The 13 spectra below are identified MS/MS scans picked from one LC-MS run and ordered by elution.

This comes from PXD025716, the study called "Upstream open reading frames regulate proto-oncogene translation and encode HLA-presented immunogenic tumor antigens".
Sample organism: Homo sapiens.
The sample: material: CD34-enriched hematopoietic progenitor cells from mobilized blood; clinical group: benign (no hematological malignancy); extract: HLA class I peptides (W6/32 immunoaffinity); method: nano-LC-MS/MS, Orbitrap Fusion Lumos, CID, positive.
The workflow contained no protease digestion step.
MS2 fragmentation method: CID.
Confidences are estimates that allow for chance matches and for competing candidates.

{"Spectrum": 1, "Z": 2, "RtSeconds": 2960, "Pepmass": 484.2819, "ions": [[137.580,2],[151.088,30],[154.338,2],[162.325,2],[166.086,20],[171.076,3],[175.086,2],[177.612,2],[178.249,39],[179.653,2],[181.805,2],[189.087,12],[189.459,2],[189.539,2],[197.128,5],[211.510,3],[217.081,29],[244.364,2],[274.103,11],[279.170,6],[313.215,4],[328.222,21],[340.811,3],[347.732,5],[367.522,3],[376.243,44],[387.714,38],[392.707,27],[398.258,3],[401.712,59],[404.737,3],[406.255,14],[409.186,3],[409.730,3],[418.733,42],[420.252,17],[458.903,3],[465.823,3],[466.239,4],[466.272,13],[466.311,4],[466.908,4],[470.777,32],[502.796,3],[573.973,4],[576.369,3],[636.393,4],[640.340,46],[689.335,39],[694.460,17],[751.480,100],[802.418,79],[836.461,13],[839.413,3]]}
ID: SEGPLRPVL 0.99
Modified residues: none
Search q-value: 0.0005
Marked peaks:
- 328.222: y3
- 694.460: y6
- 347.732: y6++
- 751.480: y7
- 376.243: y7++
- 217.081: b2
- 274.103: b3
- 640.340: b6
- 836.461: b8
- 418.733: b8++
- 466.311: y4-H2O
- 409.730: b8-H2O++
- 189.087: a2
- 197.128: internal PV

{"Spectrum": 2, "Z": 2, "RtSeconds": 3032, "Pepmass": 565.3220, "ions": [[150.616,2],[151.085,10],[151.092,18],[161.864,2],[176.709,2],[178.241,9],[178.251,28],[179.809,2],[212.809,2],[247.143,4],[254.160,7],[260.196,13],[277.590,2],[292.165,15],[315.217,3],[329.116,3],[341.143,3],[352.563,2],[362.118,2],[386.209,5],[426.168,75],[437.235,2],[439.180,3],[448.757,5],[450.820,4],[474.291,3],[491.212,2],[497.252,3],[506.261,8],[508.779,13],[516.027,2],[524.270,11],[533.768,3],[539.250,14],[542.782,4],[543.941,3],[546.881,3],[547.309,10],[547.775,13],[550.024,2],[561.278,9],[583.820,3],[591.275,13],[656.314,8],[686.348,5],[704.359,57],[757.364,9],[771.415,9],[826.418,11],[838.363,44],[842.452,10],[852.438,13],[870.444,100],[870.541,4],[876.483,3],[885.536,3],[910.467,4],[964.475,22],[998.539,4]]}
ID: RPWSETIKL 0.99
Modified residues: none
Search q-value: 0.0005
Marked peaks:
- 260.196: y2
- 876.483: y7
- 254.160: b2
- 656.314: b5
- 757.364: b6
- 870.444: b7
- 998.539: b8
- 852.438: b7-H2O
- 842.452: a7
Further peaks fit a co-eluting peptide: KYPSDLPYM[+15.9949], 2+, precursor 565.27. Ions: b2 292.165, y2 329.116, y3 426.168, y4 539.250, b5 591.275, b6 704.359, y7 838.363, b8 964.475

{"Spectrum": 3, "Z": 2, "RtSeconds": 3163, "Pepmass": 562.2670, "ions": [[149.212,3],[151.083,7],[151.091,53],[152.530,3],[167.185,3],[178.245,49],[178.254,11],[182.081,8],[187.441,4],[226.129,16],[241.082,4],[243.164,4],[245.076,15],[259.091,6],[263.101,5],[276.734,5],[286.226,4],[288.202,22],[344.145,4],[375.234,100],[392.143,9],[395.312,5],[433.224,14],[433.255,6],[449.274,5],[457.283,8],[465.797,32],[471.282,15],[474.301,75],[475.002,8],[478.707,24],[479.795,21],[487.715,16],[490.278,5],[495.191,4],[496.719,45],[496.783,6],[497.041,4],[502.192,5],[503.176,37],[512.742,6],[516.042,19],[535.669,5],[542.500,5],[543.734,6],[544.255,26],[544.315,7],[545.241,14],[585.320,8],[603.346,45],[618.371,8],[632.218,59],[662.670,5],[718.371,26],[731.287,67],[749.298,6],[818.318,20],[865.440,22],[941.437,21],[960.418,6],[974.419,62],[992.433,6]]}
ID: EEFDEVSRI 0.99
Modified residues: none
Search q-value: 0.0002
Marked peaks:
- 288.202: y2
- 375.234: y3
- 474.301: y4
- 603.346: y5
- 718.371: y6
- 865.440: y7
- 433.224: y7++
- 259.091: b2
- 749.298: b6
- 992.433: b8
- 496.719: b8++
- 241.082: b2-H2O
- 503.176: b4-H2O
- 632.218: b5-H2O
- 731.287: b6-H2O
- 818.318: b7-H2O
- 974.419: b8-H2O
- 487.715: b8-H2O++
- 245.076: internal DE
- 263.101: internal FD
- 344.145: internal DEV
- 392.143: internal EFD

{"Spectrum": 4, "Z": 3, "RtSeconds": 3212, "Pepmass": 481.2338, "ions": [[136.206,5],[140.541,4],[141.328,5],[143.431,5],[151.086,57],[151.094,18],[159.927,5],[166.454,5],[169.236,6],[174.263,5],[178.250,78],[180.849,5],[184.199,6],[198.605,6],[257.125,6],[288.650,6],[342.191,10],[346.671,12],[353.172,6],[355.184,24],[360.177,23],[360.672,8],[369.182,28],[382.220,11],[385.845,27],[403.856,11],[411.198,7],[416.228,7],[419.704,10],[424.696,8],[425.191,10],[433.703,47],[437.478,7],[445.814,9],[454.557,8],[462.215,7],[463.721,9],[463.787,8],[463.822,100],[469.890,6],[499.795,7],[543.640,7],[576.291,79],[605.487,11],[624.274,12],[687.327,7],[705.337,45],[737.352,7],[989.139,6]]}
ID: TEHQQLEGWKW 0.90
Modified residues: none
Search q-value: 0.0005
Marked peaks:
- 576.291: y4
- 288.650: y4++
- 705.337: y5
- 353.172: y5++
- 624.274: b5
- 737.352: b6
- 369.182: b6++
- 433.703: b7++
- 462.215: b8++
- 687.327: y5-H2O
- 360.177: b6-H2O++
- 360.672: b6-NH3++
- 424.696: b7-H2O++
- 425.191: b7-NH3++

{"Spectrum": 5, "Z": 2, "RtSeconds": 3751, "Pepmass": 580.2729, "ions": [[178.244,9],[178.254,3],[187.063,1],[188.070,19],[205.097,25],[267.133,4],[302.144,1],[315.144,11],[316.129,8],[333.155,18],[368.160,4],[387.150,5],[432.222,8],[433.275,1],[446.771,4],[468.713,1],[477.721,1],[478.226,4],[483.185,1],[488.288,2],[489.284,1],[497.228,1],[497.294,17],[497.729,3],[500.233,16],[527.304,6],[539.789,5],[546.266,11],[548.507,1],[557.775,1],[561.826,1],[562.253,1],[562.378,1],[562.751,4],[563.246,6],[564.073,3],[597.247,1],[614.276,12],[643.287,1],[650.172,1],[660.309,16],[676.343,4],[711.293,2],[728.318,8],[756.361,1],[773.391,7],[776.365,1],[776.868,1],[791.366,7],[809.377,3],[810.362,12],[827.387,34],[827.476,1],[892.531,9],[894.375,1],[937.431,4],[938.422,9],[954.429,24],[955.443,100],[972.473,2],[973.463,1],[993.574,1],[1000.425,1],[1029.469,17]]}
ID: AEGEINNVQW 0.99
Modified residues: none
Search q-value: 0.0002
Marked peaks:
- 205.097: y1
- 333.155: y2
- 432.222: y3
- 546.266: y4
- 660.309: y5
- 773.391: y6
- 387.150: b4
- 500.233: b5
- 614.276: b6
- 728.318: b7
- 827.387: b8
- 955.443: b9
- 315.144: y2-H2O
- 316.129: y2-NH3
- 643.287: y5-NH3
- 756.361: y6-NH3
- 597.247: b6-NH3
- 711.293: b7-NH3
- 809.377: b8-H2O
- 810.362: b8-NH3
- 937.431: b9-H2O
- 938.422: b9-NH3
Further peaks fit a co-eluting peptide: REFGSVDYW, 2+, precursor 579.76. Ions: y2 368.160, y3 483.185, b6 676.343, b7 791.366, b8 954.429

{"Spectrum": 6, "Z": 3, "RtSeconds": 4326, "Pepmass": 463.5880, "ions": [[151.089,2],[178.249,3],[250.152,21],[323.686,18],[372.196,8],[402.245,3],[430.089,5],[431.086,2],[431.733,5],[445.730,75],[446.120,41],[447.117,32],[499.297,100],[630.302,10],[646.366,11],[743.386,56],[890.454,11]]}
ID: RYFYLFPNRL 0.90
Modified residues: none
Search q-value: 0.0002
Marked peaks:
- 402.245: y3
- 499.297: y4
- 250.152: y4++
- 646.366: y5
- 323.686: y5++
- 630.302: b4
- 743.386: b5
- 372.196: b5++
- 890.454: b6
- 445.730: b6++

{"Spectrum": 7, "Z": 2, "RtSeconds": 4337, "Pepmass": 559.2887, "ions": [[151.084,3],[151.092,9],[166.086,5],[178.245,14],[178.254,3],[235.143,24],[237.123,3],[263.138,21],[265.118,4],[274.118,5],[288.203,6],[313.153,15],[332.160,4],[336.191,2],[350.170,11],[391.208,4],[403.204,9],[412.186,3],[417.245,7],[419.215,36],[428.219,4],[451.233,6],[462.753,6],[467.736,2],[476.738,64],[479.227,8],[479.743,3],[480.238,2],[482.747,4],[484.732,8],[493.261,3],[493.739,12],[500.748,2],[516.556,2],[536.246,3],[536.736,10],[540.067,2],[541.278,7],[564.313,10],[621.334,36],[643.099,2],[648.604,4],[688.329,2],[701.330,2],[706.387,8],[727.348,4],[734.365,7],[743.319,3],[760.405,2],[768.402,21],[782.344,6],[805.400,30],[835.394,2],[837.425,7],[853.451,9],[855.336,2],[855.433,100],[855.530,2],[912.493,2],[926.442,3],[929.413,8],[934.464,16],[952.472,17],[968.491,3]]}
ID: VYSFGFERL 0.99
Modified residues: none
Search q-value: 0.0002
Marked peaks:
- 288.203: y2
- 417.245: y3
- 564.313: y4
- 621.334: y5
- 768.402: y6
- 855.433: y7
- 428.219: y7++
- 263.138: b2
- 350.170: b3
- 701.330: b6
- 493.739: b8++
- 837.425: y7-H2O
- 419.215: y7-H2O++
- 500.748: y8-H2O++
- 332.160: b3-H2O
- 479.227: b4-H2O
- 536.246: b5-H2O
- 484.732: b8-H2O++
- 235.143: a2
Further peaks fit a co-eluting peptide: RYAPM[+15.9949]VAFF, 2+, precursor 559.28. Ions: y1 166.086, y2 313.153, b3 391.208, y6 727.348, b6 734.365, b7 805.400, b8 952.472

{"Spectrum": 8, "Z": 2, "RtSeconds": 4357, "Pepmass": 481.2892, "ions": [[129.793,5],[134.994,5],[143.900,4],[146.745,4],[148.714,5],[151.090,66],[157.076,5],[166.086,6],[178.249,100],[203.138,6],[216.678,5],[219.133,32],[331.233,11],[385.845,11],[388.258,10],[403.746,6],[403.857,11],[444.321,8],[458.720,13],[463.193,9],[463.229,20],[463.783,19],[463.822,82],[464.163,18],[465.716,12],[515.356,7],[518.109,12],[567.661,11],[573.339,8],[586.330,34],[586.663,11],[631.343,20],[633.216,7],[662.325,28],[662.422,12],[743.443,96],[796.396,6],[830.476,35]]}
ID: GELFAIKAL 0.90
Modified residues: none
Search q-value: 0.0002
Marked peaks:
- 203.138: y2
- 331.233: y3
- 444.321: y4
- 515.356: y5
- 662.422: y6
- 388.258: y7++
- 631.343: b6
- 830.476: b8

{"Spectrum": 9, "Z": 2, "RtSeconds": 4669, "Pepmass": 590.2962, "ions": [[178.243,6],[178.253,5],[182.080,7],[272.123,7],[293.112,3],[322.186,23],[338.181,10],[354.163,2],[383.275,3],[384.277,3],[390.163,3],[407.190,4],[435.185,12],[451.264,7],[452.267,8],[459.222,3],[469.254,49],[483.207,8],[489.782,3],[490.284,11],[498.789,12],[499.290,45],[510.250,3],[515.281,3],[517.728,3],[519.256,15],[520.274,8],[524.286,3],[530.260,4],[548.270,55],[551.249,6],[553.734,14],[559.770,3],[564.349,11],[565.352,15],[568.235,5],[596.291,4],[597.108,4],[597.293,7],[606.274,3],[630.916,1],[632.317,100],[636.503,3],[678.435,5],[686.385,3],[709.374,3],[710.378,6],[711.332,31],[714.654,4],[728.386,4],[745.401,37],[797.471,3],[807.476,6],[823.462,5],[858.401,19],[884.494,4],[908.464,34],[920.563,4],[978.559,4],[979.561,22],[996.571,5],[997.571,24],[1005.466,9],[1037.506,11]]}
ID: AAEYLYFFR 0.99
Modified residues: none
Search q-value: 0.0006
Marked peaks:
- 322.186: y2
- 469.254: y3
- 632.317: y4
- 745.401: y5
- 908.464: y6
- 1037.506: y7
- 519.256: y7++
- 272.123: b3
- 435.185: b4
- 548.270: b5
- 711.332: b6
- 858.401: b7
- 1005.466: b8
- 510.250: y7-H2O++
- 530.260: b5-H2O
- 407.190: a4
- 520.274: a5
- 293.112: internal EY

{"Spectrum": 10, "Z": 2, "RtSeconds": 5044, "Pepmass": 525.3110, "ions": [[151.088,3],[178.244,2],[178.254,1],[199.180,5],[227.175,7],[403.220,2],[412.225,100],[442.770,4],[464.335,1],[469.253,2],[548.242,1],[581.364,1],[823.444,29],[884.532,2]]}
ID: ILPGSLFRF 0.90
Modified residues: none
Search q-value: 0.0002
Marked peaks:
- 469.253: y3
- 823.444: y7
- 412.225: y7++
- 227.175: b2
- 581.364: b6
- 884.532: b8
- 442.770: b8++
- 403.220: y7-H2O++
- 199.180: a2

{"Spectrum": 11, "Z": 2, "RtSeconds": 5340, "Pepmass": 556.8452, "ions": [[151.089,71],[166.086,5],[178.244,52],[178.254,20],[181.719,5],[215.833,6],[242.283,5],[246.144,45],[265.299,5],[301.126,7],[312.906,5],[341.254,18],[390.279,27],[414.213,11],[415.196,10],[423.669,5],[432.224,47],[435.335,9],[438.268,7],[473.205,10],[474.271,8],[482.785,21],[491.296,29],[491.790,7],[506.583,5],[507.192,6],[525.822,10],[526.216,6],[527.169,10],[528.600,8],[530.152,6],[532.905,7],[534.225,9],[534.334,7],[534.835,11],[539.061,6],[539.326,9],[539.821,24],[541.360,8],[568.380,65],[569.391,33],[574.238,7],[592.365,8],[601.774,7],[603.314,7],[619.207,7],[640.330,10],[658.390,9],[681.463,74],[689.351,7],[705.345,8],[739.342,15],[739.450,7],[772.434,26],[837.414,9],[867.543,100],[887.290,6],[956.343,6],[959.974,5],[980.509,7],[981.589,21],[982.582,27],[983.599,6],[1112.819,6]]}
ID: KVLNLLWNL 0.99
Modified residues: none
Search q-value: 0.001
Marked peaks:
- 246.144: y2
- 432.224: y3
- 658.390: y5
- 772.434: y6
- 341.254: b3
- 568.380: b5
- 681.463: b6
- 867.543: b7
- 981.589: b8
- 491.296: b8++
- 414.213: y3-H2O
- 415.196: y3-NH3
- 438.268: b4-NH3
- 482.785: b8-NH3++
- 301.126: internal WN

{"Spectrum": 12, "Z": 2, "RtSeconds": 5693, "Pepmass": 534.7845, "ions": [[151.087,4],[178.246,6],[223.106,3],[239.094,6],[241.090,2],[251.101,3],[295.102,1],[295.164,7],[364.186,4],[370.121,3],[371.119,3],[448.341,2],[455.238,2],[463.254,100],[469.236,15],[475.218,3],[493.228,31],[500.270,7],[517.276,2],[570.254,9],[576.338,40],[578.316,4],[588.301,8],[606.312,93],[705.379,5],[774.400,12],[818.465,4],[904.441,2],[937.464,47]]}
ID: SYIELPAYL 0.99
Modified residues: none
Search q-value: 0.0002
Marked peaks:
- 295.164: y2
- 463.254: y4
- 576.338: y5
- 705.379: y6
- 818.465: y7
- 251.101: b2
- 364.186: b3
- 493.228: b4
- 606.312: b5
- 774.400: b7
- 937.464: b8
- 475.218: b4-H2O
- 588.301: b5-H2O
- 223.106: a2
- 578.316: a5

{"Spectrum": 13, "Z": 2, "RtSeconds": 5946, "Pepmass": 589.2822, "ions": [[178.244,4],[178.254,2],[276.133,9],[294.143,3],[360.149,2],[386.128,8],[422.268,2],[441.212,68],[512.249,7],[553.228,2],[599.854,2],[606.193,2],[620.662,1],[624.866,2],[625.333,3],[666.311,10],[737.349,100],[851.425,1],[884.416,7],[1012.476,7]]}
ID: YYPELAFQF 0.99
Modified residues: none
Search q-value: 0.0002
Marked peaks:
- 294.143: y2
- 441.212: y3
- 512.249: y4
- 625.333: y5
- 851.425: y7
- 553.228: b4
- 666.311: b5
- 737.349: b6
- 884.416: b7
- 1012.476: b8
- 276.133: y2-H2O